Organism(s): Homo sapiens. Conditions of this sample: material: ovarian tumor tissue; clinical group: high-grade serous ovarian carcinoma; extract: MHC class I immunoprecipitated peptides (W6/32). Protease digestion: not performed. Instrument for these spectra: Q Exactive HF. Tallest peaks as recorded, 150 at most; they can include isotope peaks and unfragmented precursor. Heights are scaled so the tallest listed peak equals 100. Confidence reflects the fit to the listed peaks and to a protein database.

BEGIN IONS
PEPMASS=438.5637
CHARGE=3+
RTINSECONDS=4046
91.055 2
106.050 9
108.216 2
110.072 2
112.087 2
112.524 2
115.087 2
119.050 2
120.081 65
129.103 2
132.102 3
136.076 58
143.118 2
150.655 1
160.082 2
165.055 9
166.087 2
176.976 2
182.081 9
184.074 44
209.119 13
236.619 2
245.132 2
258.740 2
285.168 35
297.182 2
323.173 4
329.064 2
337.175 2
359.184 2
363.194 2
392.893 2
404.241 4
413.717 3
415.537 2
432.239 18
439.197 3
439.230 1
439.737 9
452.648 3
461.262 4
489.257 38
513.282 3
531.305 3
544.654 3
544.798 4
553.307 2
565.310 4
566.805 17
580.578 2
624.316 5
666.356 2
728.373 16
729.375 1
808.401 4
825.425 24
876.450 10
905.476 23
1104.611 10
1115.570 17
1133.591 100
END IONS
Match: RQFGPYRLNY [99%]
Formula: C61H88N18O15
Calculated monoisotopic mass: 1312.6677 Da
Precursor mass error: +1.2 ppm
Bond coverage: 7 of 9
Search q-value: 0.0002
Organism: Homo sapiens
Observed mass: 1312.669 Da
Order taken from the database: R1-Q2, L8-N9
Fragment annotation: imm(R-NH3) = 112.087, imm(F) = 120.081, imm(Y) = 136.076, y1 = 182.081, b4-NH3^2 = 236.619, b4^2 = 245.132, b2 = 285.168, a3 = 404.241, b3 = 432.239, a4 = 461.262, b4 = 489.257, y4 = 565.310, b9^2 = 566.805, y5 = 728.373, y5 13C = 729.375, y6-NH3 = 808.401, y6 = 825.425, b7 = 905.476, b9-NH3 = 1115.570